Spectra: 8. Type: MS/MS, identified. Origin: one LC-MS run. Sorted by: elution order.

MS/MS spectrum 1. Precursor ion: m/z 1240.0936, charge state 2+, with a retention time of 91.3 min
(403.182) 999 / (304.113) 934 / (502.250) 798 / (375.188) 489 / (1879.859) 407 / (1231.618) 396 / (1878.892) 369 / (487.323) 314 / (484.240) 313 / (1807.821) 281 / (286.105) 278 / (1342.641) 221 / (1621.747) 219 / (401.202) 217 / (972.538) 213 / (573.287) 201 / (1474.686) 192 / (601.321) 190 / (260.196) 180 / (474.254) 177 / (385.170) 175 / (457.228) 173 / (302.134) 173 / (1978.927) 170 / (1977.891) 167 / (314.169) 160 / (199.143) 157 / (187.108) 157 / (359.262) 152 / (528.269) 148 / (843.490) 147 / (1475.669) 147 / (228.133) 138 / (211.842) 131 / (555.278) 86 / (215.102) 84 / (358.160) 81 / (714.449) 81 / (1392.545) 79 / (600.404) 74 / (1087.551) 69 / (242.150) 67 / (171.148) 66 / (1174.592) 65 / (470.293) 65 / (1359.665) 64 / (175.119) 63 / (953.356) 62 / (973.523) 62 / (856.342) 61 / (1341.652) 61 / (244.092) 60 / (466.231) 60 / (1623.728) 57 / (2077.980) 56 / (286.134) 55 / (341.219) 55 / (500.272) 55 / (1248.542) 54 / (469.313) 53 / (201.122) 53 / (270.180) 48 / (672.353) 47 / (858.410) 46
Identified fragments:
  171.15 int. VV-CO
  187.11 int. DV-CO
  199.14 int. VV
  215.10 int. DV
  228.13 int. NI
  242.15 int. IQ
  244.09 int. DQ
  260.20 y2
  270.18 int. VVA
  286.11 b3-H2O
  302.13 int. SDV
  304.11 b3
  314.17 int. DVV
  341.22 int. IQV
  359.26 y3
  375.19 a4
  385.17 b4-H2O
  401.20 int. SDVV
  403.18 b4
  469.31 y4-H2O
  470.29 y4-NH3
  474.25 a5
  484.24 b5-H2O
  487.32 y4
  502.25 b5
  600.40 y5
  601.32 b6
  672.35 b7
  714.45 y6
  843.49 y7
  858.41 b9
  972.54 y8
  1087.55 y9
  1174.59 y10
  1231.62 y11
  1341.65 y12-H2O
  1342.64 y12-NH3
  1359.67 y12
  1474.69 y13
  1621.75 y14
  1807.82 y16
  1878.89 y17
Proposed sequence: TSDVVVAGEFDQGSDEENIQVLK (99%)

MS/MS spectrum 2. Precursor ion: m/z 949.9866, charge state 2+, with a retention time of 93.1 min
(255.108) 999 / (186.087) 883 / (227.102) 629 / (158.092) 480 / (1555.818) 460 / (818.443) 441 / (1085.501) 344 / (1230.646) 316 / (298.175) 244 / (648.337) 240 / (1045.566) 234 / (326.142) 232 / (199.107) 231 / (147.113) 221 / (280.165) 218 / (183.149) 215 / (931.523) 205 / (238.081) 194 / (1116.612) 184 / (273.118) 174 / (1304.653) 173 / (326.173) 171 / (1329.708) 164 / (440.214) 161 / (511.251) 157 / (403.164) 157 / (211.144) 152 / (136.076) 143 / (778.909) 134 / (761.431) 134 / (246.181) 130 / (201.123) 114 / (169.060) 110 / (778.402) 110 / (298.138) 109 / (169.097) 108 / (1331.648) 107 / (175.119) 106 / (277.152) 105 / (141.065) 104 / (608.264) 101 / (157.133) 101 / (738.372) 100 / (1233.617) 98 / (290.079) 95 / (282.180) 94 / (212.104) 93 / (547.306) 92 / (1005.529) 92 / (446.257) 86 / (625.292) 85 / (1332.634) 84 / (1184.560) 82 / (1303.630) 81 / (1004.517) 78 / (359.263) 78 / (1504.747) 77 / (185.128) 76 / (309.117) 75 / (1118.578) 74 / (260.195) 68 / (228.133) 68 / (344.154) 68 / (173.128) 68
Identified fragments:
  147.11 y1
  158.09 a2
  169.06 b2-NH3
  169.10 int. AP
  186.09 b2
  199.11 int. PE-CO
  227.10 int. PE
  228.13 int. NL
  246.18 y2
  255.11 b3-H2O
  273.12 b3
  290.08 int. C(cam)E
  298.14 int. APE
  326.14 b4-H2O
  344.15 b4
  359.26 y3
  403.16 int. LC(cam)E
  440.21 int. PEVN
  511.25 int. PEVNA
  625.29 int. PEVNAN
  648.34 y5
  761.43 y6
  778.40 y14++
  778.91 y14++ M+1
  818.44 y7
  931.52 y8
  1045.57 y9
  1116.61 y10
  1230.65 y11
  1233.62 b13-H2O
  1329.71 y12
  1555.82 y14
Proposed sequence: NASAPEVNANLGLC(cam)ELVK (99%)

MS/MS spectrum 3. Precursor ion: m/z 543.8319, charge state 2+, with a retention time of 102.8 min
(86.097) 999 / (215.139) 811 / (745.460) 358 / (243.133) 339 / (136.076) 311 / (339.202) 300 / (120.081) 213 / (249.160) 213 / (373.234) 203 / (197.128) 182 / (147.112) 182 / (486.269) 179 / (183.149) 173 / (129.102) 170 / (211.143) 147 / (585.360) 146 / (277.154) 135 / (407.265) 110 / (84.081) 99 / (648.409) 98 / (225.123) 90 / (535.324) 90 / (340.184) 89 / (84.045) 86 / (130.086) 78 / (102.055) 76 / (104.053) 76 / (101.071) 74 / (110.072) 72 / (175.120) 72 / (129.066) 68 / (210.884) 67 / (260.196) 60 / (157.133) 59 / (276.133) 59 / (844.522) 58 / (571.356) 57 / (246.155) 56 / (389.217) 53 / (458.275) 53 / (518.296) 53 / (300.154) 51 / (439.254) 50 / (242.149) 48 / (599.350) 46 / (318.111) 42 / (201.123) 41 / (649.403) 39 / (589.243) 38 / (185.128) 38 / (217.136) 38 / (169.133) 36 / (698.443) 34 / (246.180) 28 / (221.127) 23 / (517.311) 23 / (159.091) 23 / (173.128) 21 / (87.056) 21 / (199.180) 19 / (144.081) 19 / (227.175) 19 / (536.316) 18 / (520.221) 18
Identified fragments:
  84.05 imm(E-H2O)
  84.08 imm(K-NH3)
  86.10 imm(L/I)
  101.07 imm(Q)
  102.06 a1
  120.08 imm(F)
  129.10 y1-H2O
  130.09 y1-NH3
  147.11 y1
  169.13 int. VP-CO
  183.15 int. PI-CO
  197.13 int. VP
  211.14 int. PI
  215.14 a2
  225.12 b2-H2O
  242.15 int. IQ
  243.13 b2
  260.20 y2
  276.13 int. QF
  339.20 int. PIQ
  373.23 y6++
  389.22 int. IQF
  407.27 y3
  439.25 b4
  486.27 int. PIQF
  517.31 y4-H2O
  518.30 y4-NH3
  535.32 y4
  599.35 int. PIQFL
  648.41 y5
  745.46 y6
  844.52 y7
Proposed sequence: EIVPIQFLK (99%)

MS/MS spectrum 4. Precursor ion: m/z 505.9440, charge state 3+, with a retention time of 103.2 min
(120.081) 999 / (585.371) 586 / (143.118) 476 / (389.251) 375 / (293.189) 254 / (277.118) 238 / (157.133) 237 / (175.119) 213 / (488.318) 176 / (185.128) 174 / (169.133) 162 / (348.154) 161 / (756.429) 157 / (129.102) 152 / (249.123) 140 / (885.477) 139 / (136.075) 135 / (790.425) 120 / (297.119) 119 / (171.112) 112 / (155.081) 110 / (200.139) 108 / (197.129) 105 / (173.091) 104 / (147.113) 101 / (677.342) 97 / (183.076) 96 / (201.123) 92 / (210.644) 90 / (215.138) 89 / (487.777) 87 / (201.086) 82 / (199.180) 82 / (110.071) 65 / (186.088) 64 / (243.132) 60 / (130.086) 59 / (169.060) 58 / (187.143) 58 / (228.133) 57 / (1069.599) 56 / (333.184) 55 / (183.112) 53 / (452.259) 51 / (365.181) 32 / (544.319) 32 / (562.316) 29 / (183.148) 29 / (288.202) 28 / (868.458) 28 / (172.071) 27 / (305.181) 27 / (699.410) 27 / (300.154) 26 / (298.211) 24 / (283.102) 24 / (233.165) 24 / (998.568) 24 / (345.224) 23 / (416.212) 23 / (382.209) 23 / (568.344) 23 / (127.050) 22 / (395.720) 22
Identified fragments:
  120.08 imm(F)
  143.12 a2
  157.13 int. AL-CO
  169.13 int. PV-CO
  171.11 b2
  172.07 int. GN
  173.09 int. EA-CO
  175.12 y1
  183.08 int. EA-H2O
  183.11 int. VT-H2O
  185.13 int. AL
  187.14 int. TI-CO
  197.13 int. PV
  201.09 int. EA
  201.12 int. VT
  215.14 int. TI
  243.13 int. LE
  249.12 int. FE-CO
  277.12 int. FE
  288.20 y2
  293.19 y5++
  300.15 int. LEG
  348.15 int. FEA
  389.25 y3
  488.32 y4
  568.34 y5-NH3
  585.37 y5
  699.41 y6
  756.43 y7
  868.46 y8-NH3
  885.48 y8
  998.57 y9
  1069.60 y10
Proposed sequence: GLFEALEGNPVTIR (99%)

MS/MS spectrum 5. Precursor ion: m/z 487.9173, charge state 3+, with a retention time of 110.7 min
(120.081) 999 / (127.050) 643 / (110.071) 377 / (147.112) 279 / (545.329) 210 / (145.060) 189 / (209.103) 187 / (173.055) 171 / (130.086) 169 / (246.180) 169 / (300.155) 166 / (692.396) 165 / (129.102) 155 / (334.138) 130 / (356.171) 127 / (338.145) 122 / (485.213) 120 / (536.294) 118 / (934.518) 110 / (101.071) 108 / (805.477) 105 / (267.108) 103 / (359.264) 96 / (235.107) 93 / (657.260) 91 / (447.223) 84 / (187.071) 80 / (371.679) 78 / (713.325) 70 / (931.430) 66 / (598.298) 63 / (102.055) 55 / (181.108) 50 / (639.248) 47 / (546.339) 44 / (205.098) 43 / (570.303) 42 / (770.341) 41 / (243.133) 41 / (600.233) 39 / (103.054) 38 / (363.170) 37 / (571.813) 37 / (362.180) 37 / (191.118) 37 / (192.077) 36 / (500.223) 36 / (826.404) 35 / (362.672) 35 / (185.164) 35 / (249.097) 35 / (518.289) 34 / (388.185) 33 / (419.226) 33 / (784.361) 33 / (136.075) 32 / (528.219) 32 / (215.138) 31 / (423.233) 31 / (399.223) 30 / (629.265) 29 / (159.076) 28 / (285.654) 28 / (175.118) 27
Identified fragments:
  102.06 imm(E)
  110.07 imm(H)
  120.08 imm(F)
  129.10 y1-H2O
  130.09 y1-NH3
  145.06 a2
  147.11 y1
  159.08 int. GE-CO
  173.06 b2
  181.11 int. AH-CO
  187.07 int. GE
  205.10 int. FG
  209.10 int. AH
  215.14 int. EI-CO
  243.13 int. EI
  246.18 y2
  249.10 int. HE-H2O
  267.11 int. HE
  300.16 int. GEL
  334.14 int. DFA
  338.15 int. AHE
  356.17 int. FAH
  359.26 y3
  399.22 int. GELV
  447.22 int. EIFG
  485.21 int. FAHE
  500.22 a5
  528.22 b5
  536.29 y9++
  545.33 y5
  571.81 y10++
  629.27 a6
  639.25 b6-H2O
  657.26 b6
  692.40 y6
  770.34 b7
  805.48 y7
  934.52 y8
Proposed sequence: GDFAHEIFGELVK (99%)

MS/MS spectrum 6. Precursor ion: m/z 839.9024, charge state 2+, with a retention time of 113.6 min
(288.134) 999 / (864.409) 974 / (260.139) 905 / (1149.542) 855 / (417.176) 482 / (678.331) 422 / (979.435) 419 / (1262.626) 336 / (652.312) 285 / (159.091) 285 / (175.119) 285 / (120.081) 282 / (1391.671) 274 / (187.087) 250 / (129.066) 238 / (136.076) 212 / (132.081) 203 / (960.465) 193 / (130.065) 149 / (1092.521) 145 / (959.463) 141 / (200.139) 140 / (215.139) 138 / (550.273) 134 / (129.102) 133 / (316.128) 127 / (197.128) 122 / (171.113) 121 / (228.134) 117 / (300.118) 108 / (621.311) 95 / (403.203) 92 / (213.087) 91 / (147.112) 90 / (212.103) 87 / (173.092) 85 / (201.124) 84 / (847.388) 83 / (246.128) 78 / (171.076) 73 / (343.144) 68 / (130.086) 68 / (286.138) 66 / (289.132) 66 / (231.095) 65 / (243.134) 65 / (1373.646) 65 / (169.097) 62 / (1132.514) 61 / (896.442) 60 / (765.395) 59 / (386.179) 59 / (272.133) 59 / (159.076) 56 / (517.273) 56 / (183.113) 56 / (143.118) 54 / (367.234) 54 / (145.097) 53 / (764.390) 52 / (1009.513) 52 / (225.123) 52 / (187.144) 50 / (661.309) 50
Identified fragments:
  120.08 imm(F)
  129.07 int. GA
  143.12 int. IG-CO
  159.09 imm(W)
  171.11 int. IG
  175.12 y1
  215.14 int. EI-CO
  225.12 int. EI-H2O
  243.13 int. EI
  260.14 a2
  272.13 y2-NH3
  286.14 int. GLD
  288.13 b2
  316.13 int. WE
  386.18 y3-NH3
  403.20 y3
  417.18 b3
  550.27 y4
  621.31 y5
  661.31 y6-NH3
  678.33 y6
  847.39 y7-NH3
  864.41 y7
  979.44 y8
  1092.52 y9
  1132.51 y10-NH3
  1149.54 y10
  1262.63 y11
  1373.65 y12-H2O
  1391.67 y12
Proposed sequence: TWEIGLDWGAFNNR (99%)

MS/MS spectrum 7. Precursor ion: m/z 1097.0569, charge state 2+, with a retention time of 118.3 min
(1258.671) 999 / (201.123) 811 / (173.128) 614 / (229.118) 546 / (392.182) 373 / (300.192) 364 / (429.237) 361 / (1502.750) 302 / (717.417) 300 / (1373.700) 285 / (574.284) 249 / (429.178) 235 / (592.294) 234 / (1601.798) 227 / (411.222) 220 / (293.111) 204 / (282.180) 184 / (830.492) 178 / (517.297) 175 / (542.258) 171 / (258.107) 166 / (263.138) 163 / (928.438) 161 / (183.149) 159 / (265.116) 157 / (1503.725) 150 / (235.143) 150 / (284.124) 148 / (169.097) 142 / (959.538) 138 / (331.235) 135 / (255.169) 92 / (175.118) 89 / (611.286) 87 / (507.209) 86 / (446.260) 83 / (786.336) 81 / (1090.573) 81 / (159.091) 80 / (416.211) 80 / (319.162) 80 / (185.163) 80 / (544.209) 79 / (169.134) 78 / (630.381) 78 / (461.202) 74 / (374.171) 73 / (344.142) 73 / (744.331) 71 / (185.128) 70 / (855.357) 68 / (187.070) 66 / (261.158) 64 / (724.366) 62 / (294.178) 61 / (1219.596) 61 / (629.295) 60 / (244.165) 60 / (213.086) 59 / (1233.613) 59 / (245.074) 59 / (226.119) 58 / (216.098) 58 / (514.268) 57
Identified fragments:
  169.10 int. PA
  173.13 a2
  185.13 int. LA
  187.07 int. AD
  201.12 b2
  213.09 int. DP
  229.12 int. VE
  235.14 int. YV-CO
  245.07 int. ED
  258.11 int. ADA
  263.14 int. YV
  265.12 int. EY-CO
  282.18 b3-H2O
  284.12 int. DPA
  293.11 int. EY
  300.19 b3
  331.24 y3
  344.14 int. VED
  374.17 int. MEI
  392.18 int. VEY
  411.22 b4-H2O
  429.18 int. PAME
  429.24 b4
  446.26 y4
  461.20 int. MEIS
  507.21 int. YVED
  517.30 y5
  574.28 b5-H2O
  592.29 b5
  629.30 int. PAMEIS
  630.38 y6
  717.42 y7
  830.49 y8
  959.54 y9
  1090.57 y10
  1258.67 y12
  1373.70 y13
  1502.75 y14
  1601.80 y15
Proposed sequence: SIVEYVEDPAMEISLADALK (99%)

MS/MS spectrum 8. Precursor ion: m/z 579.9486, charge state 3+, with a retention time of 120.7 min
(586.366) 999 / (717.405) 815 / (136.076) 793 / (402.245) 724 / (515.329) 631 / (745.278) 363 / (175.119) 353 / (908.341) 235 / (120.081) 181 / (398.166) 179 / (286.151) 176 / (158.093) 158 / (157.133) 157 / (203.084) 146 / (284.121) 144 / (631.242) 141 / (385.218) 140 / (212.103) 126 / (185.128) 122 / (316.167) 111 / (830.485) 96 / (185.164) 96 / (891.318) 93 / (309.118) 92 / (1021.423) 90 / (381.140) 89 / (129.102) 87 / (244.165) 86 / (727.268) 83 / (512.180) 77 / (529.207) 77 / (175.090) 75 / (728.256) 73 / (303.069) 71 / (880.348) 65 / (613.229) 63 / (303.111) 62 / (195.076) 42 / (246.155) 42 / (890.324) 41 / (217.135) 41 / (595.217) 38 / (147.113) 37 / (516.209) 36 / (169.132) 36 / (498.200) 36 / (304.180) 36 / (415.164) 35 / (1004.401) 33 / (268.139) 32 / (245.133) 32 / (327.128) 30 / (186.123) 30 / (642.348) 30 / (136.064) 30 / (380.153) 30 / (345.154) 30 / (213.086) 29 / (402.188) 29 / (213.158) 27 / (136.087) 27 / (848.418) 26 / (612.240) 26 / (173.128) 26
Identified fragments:
  136.08 imm(Y)
  157.13 int. AI-CO
  158.09 y1-NH3
  175.09 int. AM-CO
  175.12 y1
  185.13 int. AI
  185.16 int. IV-CO
  195.08 b2-NH3
  203.08 int. AM
  212.10 b2
  213.09 int. PD
  213.16 int. IV
  217.14 int. LM-CO
  245.13 int. LM
  246.16 y2
  284.12 int. PDA
  286.15 y3-NH3
  309.12 b3-H2O
  316.17 int. LMA
  327.13 b3
  380.15 b4-H2O
  381.14 b4-NH3
  385.22 y4-NH3
  398.17 b4
  402.25 y4
  415.16 int. PDAM
  512.18 b5-NH3
  515.33 y5
  516.21 int. PDAMT
  529.21 b5
  586.37 y6
  612.24 b6-H2O
  613.23 b6-NH3
  631.24 int. PDAMTD
  717.41 y7
  727.27 b7-H2O
  728.26 b7-NH3
  745.28 b7
  830.49 y8
  880.35 a8
  890.32 b8-H2O
  891.32 b8-NH3
  908.34 b8
  1004.40 b9-NH3
  1021.42 b9
Proposed sequence: NPDAMTDYLMAIVGAR (99%)

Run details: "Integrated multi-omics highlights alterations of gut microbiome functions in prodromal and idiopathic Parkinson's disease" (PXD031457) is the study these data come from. Fecal proteins reduced (DTT), alkylated (iodoacetamide), SP3 bead clean-up, trypsin digestion, two peptide elution fractions; nanoLC on Acclaim PepMap C18 coupled via TriVersa NanoMate to Q Exactive HF, full MS 350-1550 m/z at 120,000 resolution, label-free. Sample conditions: organism: human gut metagenome; material: feces. Digest: trypsin. Instrument for these spectra: Q Exactive HF.